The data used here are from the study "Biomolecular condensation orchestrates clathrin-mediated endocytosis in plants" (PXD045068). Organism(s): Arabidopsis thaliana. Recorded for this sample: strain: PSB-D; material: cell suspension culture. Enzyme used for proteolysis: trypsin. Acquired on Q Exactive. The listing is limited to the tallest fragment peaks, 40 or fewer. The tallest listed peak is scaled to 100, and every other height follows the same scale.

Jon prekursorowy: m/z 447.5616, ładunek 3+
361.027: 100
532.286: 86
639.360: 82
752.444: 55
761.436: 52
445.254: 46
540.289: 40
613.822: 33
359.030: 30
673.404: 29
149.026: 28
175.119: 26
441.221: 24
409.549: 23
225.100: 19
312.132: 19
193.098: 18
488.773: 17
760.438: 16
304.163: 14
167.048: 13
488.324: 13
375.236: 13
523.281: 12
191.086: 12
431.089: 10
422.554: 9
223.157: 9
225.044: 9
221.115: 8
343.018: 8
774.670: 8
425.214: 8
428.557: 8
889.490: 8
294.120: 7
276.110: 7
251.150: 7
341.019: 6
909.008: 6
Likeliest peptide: GGYSSHIVVHER, very high, 99%
Modifications: none
Monoisotopic mass: 1339.6633 Da
Intensity explained: 58%
Backbone bonds with an ion: 11 of 11
Order taken from the database: none
Ion assignments: 175.119 = y1, 221.115 = y3++, 223.157 = internal HI-CO, 225.100 = internal SH, 251.150 = internal HI, 294.120 = internal SSH-H2O, 304.163 = y2, 312.132 = internal SSH, 409.549 = y10+++, 425.214 = internal SSHI, 428.557 = y11+++, 441.221 = y3, 445.254 = y7++, 488.773 = y8++, 523.281 = y9-H2O++, 532.286 = y9++, 540.289 = y4, 613.822 = y10++, 639.360 = y5, 752.444 = y6
Probable second peptide in the scan: MSGQITVR, charge 2, m/z 446.24; its peaks: 375.236 = y3, 488.324 = y4, 673.404 = y6, 760.438 = y7